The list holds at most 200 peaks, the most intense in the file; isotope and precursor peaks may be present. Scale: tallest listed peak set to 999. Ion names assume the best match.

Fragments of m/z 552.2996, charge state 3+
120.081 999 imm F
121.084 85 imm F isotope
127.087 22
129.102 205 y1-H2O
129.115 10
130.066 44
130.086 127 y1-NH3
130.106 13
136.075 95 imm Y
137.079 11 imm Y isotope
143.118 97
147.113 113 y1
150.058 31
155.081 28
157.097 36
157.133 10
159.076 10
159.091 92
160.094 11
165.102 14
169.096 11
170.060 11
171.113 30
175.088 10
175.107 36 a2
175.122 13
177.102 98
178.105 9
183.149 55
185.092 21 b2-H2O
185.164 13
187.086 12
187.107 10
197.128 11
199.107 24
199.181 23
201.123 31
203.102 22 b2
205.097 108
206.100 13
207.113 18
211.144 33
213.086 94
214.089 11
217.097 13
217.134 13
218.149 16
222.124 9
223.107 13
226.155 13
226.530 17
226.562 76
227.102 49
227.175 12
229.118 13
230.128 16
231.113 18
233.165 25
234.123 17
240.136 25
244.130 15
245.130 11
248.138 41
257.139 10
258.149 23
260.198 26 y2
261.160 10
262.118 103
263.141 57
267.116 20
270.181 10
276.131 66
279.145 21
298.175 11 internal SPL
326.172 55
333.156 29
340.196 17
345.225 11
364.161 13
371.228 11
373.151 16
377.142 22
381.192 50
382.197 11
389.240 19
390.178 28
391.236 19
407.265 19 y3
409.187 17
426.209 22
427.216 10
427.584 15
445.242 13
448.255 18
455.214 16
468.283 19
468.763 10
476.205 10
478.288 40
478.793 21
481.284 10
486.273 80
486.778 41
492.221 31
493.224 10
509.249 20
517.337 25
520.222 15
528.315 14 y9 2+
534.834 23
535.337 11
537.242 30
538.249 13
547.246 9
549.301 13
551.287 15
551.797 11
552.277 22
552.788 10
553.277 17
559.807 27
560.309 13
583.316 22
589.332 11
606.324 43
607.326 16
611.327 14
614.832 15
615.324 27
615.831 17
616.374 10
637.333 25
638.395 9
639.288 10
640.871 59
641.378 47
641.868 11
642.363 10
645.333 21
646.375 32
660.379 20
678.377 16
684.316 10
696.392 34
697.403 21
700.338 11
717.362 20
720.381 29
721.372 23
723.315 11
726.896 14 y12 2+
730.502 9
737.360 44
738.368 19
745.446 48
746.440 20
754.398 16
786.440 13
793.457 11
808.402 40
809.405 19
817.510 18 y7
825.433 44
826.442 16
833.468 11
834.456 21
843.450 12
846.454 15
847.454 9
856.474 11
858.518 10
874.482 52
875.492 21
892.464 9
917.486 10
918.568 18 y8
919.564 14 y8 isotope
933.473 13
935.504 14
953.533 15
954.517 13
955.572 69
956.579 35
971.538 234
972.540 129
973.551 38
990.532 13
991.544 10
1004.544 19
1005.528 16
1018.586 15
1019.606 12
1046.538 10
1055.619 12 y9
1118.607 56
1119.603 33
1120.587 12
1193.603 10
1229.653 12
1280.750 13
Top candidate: TTSYFHTSPLIFIK (confidence 65%)
Neutral mass: 1653.877 Da

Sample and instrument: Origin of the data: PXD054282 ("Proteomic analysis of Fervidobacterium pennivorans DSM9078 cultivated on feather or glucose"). The material is from Fervidobacterium pennivorans DSM 9078. Conditions of this sample: strain: DSM 9078; genome: CP003260. Digested with trypsin. The instrument was Orbitrap Exploris 480.